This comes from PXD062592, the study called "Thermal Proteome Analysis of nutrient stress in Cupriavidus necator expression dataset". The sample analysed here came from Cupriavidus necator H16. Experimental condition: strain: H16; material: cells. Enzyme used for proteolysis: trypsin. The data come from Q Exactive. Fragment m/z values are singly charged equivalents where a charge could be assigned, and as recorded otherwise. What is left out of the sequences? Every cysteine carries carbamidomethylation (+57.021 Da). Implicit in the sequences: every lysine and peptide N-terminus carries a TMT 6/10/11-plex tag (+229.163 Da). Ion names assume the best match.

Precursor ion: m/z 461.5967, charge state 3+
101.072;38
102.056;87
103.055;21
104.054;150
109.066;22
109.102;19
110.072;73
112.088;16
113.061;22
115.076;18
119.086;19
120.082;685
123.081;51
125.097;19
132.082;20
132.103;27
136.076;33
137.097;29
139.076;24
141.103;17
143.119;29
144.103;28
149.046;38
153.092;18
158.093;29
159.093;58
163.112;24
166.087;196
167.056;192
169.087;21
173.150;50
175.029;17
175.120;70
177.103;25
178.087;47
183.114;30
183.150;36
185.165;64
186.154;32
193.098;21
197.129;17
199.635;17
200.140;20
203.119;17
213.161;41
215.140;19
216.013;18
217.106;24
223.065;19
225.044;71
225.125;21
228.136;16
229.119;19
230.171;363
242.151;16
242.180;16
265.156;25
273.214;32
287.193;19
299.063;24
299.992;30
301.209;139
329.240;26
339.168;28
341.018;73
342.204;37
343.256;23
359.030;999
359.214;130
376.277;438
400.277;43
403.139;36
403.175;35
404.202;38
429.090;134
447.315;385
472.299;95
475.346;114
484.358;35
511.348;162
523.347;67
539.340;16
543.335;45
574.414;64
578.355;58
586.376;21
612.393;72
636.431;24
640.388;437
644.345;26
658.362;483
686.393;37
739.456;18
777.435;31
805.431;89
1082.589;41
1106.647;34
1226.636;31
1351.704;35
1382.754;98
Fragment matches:
| m/z | ion |
|---|---|
| 102.056 | immonium E |
| 104.054 | immonium M |
| 120.082 | immonium F |
| 230.171 | whole tag |
| 359.214 | b1 |
| 376.277 | y1 |
| 447.315 | y2 |
| 472.299 | b2 |
| 543.335 | b3 |
| 578.355 | y3 |
| 658.362 | b4 |
| 777.435 | a5 |
| 805.431 | b5 |
Rank 1: EIADFMAK
Confidence in the match: 0.99
Modified residues: only the fixed ones
Elemental formula: C57[13C]8H105N11[15N]2O17S
Calculated mass: 1381.7681 Da
Precursor mass error: +0.1 ppm
Backbone bonds with an ion: 7 of 7
Source protein: Thiol:disulfide interchange protein (H16_A0161, Q0KFA8)
Taxon: Cupriavidus necator
Observed mass: 1381.768 Da
Termini: one end was not made by the enzyme
Order taken from the database: none